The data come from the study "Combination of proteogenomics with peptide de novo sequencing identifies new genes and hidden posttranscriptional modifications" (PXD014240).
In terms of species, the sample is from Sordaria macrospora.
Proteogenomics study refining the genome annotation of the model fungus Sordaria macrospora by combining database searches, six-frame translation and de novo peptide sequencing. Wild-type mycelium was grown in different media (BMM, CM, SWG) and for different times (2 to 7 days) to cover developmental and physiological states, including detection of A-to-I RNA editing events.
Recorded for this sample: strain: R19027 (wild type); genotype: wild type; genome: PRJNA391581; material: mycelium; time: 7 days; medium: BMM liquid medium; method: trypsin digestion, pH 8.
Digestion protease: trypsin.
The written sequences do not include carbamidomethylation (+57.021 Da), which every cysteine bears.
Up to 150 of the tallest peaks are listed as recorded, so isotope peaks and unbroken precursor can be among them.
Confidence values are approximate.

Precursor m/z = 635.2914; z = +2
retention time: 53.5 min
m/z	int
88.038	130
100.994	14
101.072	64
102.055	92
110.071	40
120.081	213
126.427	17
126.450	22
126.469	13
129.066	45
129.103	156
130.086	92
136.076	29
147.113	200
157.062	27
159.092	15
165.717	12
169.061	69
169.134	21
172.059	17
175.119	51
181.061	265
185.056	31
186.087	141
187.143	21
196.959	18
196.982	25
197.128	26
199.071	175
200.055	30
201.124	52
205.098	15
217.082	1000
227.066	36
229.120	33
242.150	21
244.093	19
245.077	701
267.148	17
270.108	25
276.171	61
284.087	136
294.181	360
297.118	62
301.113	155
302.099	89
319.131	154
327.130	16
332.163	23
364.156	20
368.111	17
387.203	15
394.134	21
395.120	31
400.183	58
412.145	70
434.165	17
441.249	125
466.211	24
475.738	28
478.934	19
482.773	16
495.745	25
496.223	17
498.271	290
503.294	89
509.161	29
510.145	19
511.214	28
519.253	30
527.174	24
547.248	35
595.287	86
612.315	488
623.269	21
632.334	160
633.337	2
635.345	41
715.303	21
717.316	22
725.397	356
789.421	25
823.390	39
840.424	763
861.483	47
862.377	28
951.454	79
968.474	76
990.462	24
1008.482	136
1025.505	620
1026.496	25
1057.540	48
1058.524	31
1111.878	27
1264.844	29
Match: DEGQDINGFFK (0.99)
Modified residues: none
Elemental formula: C56H80N14O20
Error: +0.7 ppm
Matched intensity: 74%
Organism: Sordaria macrospora
Measured neutral mass: 1268.568 Da
Peak labels: 217.08 -> a2; 840.42 -> y7; 245.08 -> b2; 1025.51 -> y9; 612.32 -> y5; 294.18 -> y2; 725.40 -> y6; 498.27 -> y4; 120.08 -> imm. F; 147.11 -> y1; 129.10 -> y1-H2O; 301.11 -> internal GQD; 186.09 -> internal GQ; 1008.48 -> y9-NH3; 284.09 -> b3-H2O; 88.04 -> a1; 441.25 -> y3; 102.06 -> imm. E; 130.09 -> y1-NH3; 302.10 -> b3; 595.29 -> y5-NH3; 951.45 -> y8-NH3; 412.15 -> b4-H2O; 101.07 -> imm. Q; 276.17 -> y2-H2O; 400.18 -> internal DING; 201.12 -> internal DI-CO; 227.07 -> b2-H2O; 229.12 -> internal DI; 475.74 -> y8-H2O²⁺; 466.21 -> internal NGFF; 527.17 -> b5-H2O; 244.09 -> internal QD; 205.10 -> internal GF